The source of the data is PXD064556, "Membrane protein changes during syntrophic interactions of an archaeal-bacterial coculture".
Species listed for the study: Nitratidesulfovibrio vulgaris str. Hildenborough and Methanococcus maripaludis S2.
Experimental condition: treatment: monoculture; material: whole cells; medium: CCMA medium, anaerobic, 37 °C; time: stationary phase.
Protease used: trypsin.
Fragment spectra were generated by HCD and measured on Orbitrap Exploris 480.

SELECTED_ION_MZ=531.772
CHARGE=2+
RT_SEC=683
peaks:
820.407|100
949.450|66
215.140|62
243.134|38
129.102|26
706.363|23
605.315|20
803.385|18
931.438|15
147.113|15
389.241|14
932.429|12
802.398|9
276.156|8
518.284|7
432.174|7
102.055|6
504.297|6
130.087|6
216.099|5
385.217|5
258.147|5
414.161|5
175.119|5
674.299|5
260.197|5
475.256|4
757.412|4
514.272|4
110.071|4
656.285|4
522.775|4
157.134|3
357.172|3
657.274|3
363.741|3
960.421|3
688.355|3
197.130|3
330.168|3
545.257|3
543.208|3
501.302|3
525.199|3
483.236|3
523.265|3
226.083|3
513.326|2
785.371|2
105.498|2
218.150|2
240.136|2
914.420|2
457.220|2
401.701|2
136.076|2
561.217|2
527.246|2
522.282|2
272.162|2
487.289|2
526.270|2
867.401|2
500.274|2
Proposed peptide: IENTSELEK
Assignment confidence: 0.99
Runners-up: none
Formula: C44H75N11O19
Calculated monoisotopic mass: 1061.5241 Da
Share of listed intensity explained: 82%
Bonds covered: 8 of 8
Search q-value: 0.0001
Protein's organism: Methanococcus maripaludis
Precursor neutral mass: 1061.529 Da
Identified fragments:
102.055: imm(E)
129.102: y1-H2O
130.087: y1-NH3
147.113: y1
215.140: a2
216.099: int. NT
243.134: b2
258.147: y2-H2O
276.156: y2
330.168: int. SEL
389.241: y3
401.701: y7-H2O++
432.174: int. ENTS
500.274: y4-H2O
518.284: y4
527.246: b5-H2O
545.257: b5
605.315: y5
656.285: b6-H2O
657.274: b6-NH3
674.299: b6
688.355: y6-H2O
706.363: y6
802.398: y7-H2O
803.385: y7-NH3
820.407: y7
931.438: y8-H2O
932.429: y8-NH3
949.450: y8